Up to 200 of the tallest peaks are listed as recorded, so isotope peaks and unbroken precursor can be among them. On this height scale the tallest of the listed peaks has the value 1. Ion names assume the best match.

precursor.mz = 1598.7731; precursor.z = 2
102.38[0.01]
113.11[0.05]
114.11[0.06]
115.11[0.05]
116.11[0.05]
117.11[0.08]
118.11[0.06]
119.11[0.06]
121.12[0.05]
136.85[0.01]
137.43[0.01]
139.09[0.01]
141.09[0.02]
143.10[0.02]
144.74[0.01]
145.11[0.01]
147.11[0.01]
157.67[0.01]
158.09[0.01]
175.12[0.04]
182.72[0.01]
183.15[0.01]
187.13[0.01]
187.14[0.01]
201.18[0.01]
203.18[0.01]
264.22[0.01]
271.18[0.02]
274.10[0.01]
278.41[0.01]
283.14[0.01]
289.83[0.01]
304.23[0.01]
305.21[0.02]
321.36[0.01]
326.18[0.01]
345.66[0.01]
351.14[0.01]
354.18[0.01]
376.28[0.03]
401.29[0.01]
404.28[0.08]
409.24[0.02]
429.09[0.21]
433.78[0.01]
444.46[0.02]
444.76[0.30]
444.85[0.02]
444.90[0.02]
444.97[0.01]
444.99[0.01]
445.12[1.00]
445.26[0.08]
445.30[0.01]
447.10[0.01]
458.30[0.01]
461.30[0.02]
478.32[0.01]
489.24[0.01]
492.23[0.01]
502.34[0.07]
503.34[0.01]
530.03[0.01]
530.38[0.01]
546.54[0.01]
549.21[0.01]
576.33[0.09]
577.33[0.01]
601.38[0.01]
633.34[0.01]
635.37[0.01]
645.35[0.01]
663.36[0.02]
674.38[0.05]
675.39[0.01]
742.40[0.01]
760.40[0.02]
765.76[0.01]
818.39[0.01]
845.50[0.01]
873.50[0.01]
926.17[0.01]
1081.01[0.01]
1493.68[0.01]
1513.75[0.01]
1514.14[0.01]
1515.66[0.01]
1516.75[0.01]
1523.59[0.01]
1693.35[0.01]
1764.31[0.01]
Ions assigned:
- y1 +R, 175.12
- y3 +LL, 401.29
- y4 +T, 502.34
- y6 +GD, 674.38
- b1 +(+304.21)-V, 404.28
- b2 +G, 461.30
- b3 +D, 576.33
- b4 +S, 663.36
- b5 +P, 760.40
- b6 +I, 873.50
- y1-NH3, 158.09
- y2-NH3, 271.18
- b4-H2O, 645.35
- b5-H2O, 742.40
- a1, 376.28
- a4, 635.37
- a6, 845.50
- internal-TGD, 274.10
- internal-PGAG, 283.14
- internal-PGAGA, 354.18
- intact tag, 305.21
- reporter ion, 113.11
- reporter ion, 114.11
- reporter ion, 115.11
- reporter ion, 116.11
- reporter ion, 117.11
- reporter ion, 118.11
- reporter ion, 119.11
- reporter ion, 121.12
- y4 13C, 503.34
- b3 13C, 577.33
- y6 13C, 675.39
Sequence: (+304.21)-VGDSPIPGAGAYADDM(+15.99)AGAAAATGDGDTLLR (confidence 90%)
Mods: an iTRAQ 8-plex tag on the N-terminus and oxidation on M16; Formula: C127[13C]7H214N37[15N]O50S; Explained intensity: 33%; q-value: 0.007; Source protein: N(4)-(Beta-N-acetylglucosaminyl)-L-asparaginase (Aga, P30919); Precursor neutral mass: 3195.532 Da

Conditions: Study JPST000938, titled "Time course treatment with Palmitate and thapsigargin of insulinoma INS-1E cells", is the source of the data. Taxon: Rattus rattus. Sample details: material: INS-1E insulinoma cells; strain: INS-1E. Digest: trypsin. The fragmentation method was HCD, and the measurements were made on LTQ Orbitrap Velos.